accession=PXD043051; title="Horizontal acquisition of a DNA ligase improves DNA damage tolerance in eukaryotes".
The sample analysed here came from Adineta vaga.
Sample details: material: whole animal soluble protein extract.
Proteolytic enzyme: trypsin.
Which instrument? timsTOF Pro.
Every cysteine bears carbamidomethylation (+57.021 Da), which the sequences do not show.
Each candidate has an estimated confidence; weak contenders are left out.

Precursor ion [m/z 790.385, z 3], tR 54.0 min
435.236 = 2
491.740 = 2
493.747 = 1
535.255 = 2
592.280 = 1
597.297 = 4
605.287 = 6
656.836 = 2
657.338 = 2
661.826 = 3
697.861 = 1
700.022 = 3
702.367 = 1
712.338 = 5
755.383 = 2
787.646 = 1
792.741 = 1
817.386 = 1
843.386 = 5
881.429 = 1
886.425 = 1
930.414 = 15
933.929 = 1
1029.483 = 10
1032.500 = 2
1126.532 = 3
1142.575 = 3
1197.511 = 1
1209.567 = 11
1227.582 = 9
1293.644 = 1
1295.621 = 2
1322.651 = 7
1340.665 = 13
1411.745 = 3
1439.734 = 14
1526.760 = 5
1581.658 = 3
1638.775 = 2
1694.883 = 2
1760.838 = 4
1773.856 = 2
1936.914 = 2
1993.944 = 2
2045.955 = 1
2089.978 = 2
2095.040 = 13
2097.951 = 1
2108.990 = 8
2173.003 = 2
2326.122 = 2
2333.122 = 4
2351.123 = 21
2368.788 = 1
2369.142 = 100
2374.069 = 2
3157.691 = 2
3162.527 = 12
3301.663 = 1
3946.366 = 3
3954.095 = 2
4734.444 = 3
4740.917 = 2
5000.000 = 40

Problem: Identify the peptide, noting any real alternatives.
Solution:
* FLDDRPHTSGTLVSMNYYPR	confident

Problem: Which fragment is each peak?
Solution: y(3) 435.236, b(8)++ 491.740, b(9)++ 535.255, b(11)-H2O++ 605.287, b(12)-H2O++ 661.826, y(5) 712.338, b(14)-NH3++ 755.383, y(6) 843.386, b(7) 881.429, b(16)++ 886.425, y(7) 930.414, y(8) 1029.483, b(10) 1126.532, y(9) 1142.575, b(11)-H2O 1209.567, b(11) 1227.582, b(12)-H2O 1322.651, b(12) 1340.665, b(13) 1439.734, b(14) 1526.760, y(17) 1993.944, b(18) 2097.951, y(18) 2108.990, prec 2369.142

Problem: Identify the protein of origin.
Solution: 28S ribosomal protein S33, mitochondrial (XAT740_LOCUS6476, A0A813XIH6, Adineta ricciae), residues 43 to 62 (shared; other genes: 5).